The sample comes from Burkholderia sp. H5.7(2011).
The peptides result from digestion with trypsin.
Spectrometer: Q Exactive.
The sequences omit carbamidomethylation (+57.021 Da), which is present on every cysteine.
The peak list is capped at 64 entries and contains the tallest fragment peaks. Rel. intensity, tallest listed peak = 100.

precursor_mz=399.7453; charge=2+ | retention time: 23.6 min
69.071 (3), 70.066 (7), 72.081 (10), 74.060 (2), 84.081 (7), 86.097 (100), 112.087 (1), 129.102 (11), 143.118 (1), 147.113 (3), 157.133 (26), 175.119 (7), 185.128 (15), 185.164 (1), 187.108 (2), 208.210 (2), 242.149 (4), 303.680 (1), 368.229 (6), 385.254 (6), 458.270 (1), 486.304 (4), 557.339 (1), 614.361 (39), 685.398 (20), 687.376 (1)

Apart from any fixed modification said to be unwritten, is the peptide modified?
No.

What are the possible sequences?
IAGATPIR
ID confidence: 99%

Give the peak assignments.
86.097 [imm. L/I]; 614.361 [y6]; 157.133 [a2]; 685.398 [y7]; 185.128 [b2]; 70.066 [imm. P]; 175.119 [y1]; 385.254 [y3]; 368.229 [y3-17]; 486.304 [y4]; 242.149 [b3]; 74.060 [imm. T]; 557.339 [y5]; 112.087 [imm. R-17]

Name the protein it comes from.
Succinylglutamate desuccinylase (WJ68_12845, A0ABD4E4U9, Burkholderia ubonensis), residues 357 to 364 (other genes whose proteins hold it: 6).

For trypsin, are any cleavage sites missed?
The peptide contains none.